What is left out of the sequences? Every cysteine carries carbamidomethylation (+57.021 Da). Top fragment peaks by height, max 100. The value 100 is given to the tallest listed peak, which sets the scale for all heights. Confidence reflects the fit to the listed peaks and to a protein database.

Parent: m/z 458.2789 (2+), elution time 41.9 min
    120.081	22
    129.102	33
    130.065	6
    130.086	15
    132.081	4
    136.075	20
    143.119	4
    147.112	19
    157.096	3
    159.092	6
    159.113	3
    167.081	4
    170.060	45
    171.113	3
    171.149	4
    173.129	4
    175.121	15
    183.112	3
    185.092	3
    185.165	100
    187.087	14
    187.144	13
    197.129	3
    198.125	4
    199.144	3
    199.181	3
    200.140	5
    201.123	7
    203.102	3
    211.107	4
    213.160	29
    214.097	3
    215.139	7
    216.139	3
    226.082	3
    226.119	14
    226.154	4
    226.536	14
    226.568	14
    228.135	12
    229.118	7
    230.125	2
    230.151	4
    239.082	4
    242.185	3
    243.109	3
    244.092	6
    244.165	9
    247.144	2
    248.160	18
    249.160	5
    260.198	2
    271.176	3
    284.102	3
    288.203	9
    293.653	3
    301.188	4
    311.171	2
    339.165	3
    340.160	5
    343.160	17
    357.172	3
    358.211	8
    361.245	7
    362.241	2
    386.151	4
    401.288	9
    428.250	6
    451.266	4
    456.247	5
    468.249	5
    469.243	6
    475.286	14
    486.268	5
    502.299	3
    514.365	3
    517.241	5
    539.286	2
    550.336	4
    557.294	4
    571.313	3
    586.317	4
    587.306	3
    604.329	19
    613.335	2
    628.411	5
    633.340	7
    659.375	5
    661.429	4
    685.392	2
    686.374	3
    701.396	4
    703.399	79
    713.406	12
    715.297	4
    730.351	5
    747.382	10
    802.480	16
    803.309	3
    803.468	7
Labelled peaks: 147.112 is y1; 248.160 is y2; 361.245 is y3; 475.286 is y4; 604.329 is y5; 703.399 is y6; 213.160 is b2; 129.102 is y1-H2O; 130.086 is y1-NH3; 230.151 is y2-H2O; 586.317 is y5-H2O; 587.306 is y5-NH3; 685.392 is y6-H2O; 686.374 is y6-NH3; 185.165 is a2; 343.160 is int. VEN; 456.247 is int. VENL
What it could be: {"LVVENLTK": "secure, 99%"}
Modifications: none | Theoretical neutral mass: 914.5437 Da | Mass error: -0.5 ppm | Backbone bonds with an ion: 6 of 7 | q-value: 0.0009 | Protein: ATPase component of various ABC-type transport systems with duplicated ATPase domain (Ferpe_0405, H9UAK2) | Residues: 14-21 | Taxon: Fervidobacterium pennivorans | Measured neutral mass: 914.543 Da | Order not shown by the fragments: L1-V2

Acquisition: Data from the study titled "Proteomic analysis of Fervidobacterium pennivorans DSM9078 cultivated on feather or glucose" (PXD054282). The sample is from Fervidobacterium pennivorans DSM 9078. Sample conditions: strain: DSM 9078; genome: CP003260. The peptides come from proteins digested with trypsin. Run on Orbitrap Exploris 480.